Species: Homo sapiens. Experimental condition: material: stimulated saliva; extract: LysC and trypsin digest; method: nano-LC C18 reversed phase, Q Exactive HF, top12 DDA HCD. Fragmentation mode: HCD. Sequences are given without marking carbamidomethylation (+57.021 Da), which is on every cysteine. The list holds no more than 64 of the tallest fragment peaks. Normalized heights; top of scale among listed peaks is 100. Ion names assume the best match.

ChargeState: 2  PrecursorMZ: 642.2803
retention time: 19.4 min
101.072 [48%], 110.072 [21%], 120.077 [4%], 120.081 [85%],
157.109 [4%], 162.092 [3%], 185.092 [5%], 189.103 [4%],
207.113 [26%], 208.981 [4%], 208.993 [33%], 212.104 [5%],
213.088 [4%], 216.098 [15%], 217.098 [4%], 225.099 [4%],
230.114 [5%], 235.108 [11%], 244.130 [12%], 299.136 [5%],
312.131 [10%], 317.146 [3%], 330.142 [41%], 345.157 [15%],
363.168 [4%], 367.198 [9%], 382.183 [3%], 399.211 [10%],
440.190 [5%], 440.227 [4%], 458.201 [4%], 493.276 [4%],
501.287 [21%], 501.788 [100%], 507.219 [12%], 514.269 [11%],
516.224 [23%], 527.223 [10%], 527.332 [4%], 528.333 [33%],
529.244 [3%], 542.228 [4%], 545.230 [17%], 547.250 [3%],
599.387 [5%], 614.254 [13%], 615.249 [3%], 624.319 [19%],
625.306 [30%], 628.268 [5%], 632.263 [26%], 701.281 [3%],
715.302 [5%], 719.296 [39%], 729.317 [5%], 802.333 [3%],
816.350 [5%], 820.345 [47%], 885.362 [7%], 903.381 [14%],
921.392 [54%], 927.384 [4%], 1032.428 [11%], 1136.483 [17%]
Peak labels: {"y3+": 330.142, "y4+": 458.201, "y5+": 545.230, "y6+": 632.263, "y7+": 719.296, "y8+": 820.345, "y9+": 921.392, "y11+": 1136.483, "b2+": 235.108, "b3+": 363.168, "y3-H2O+": 312.131, "y4-H2O+": 440.190, "y5-H2O+": 527.223, "y6-H2O+": 614.254, "y7-H2O+": 701.281, "y8-H2O+": 802.333, "y9-H2O+": 903.381, "y10-NH3+": 1032.428, "y10-H2O++": 516.224, "b2-H2O+": 217.098, "b3-H2O+": 345.157, "b5-H2O+": 547.250, "a2+": 207.113, "int(QT-H2O)": 212.104, "int(SQ)": 216.098, "int(HS)": 225.099, "int(QT)": 230.114, "int(SQT-H2O)": 299.136, "int(SQT)": 317.146, "Q immonium": 101.072, "H immonium": 110.072, "F immonium": 120.081}
ID: FSQTTSSSQHSS
Certainty: high
Modifications: none | Calculated monoisotopic mass: 1282.5426 Da | Bond coverage: 9 of 11 | Source protein: Keratin, type II cytoskeletal 2 oral (KRT76, Q01546) | Protein positions: 625-636 | Order not shown by the fragments: H10-S12